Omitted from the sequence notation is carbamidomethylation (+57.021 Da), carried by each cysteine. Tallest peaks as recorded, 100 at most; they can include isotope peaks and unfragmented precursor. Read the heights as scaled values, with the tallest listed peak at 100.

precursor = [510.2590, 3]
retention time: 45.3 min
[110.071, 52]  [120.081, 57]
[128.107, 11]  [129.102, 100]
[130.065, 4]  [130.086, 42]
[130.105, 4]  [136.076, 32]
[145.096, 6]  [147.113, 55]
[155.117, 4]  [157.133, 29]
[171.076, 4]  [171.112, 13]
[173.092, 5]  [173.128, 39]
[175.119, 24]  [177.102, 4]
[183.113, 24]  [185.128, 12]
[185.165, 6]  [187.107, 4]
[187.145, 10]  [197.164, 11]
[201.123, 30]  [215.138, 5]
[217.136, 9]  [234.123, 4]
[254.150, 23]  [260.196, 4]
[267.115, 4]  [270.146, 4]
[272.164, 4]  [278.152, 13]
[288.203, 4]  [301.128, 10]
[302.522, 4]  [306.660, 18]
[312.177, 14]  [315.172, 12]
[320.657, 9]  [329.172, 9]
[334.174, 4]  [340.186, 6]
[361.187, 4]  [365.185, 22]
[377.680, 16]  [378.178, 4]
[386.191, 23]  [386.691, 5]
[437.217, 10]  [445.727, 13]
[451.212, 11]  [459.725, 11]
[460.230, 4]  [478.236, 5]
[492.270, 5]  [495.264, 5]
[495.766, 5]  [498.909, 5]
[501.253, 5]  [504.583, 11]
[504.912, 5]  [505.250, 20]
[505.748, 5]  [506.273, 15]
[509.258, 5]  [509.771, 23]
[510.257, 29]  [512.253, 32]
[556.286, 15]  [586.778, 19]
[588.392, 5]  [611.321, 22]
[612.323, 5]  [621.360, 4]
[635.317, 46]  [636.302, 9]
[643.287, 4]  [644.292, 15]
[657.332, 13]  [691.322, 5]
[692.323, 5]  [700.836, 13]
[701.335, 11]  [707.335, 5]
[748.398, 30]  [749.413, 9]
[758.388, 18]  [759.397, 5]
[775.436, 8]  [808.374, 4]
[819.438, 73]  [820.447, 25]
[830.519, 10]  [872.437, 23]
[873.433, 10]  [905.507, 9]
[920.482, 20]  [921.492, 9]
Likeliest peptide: KLDYHNFVFSMK - 99%
Modifications: none; Theoretical neutral mass: 1527.7544 Da; Precursor error: +0.5 ppm; Intensity explained: 49%; Measured neutral mass: 1527.755 Da; Order taken from the database: none
Marked peaks: 110.071: Imm-H, 120.081: Imm-F, 129.102: y1-H2O, 130.086: y1-NH3, 130.105: y1-H2O+i, 136.076: Imm-Y, 147.113: y1, 278.152: y2, 320.657: b5-NH3²⁺, 329.172: b5²⁺, 334.174: int. VFS, 340.186: b3-NH3, 361.187: int. NFV, 365.185: y3, 377.680: b6-NH3²⁺, 378.178: b6-NH3²⁺+i, 386.191: b6²⁺, 386.691: b6²⁺+i, 451.212: b7-NH3²⁺, 459.725: b7²⁺, 460.230: b7²⁺+i, 504.583: precursor-NH3³⁺, 505.250: y8²⁺, 505.748: y8²⁺+i, 510.257: precursor³⁺, 512.253: y4, 586.778: y9²⁺, 611.321: y5, 612.323: y5+i, 644.292: y10²⁺, 657.332: b5, 700.836: y11²⁺, 701.335: y11²⁺+i, 758.388: y6, 759.397: y6+i, 872.437: y7, 873.433: y7+i

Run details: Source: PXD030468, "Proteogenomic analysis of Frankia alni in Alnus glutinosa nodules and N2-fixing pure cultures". Sample details: organism: Frankia alni; strain: ACN14a. Protease for the digest: trypsin. Instrument of acquisition: Q Exactive HF.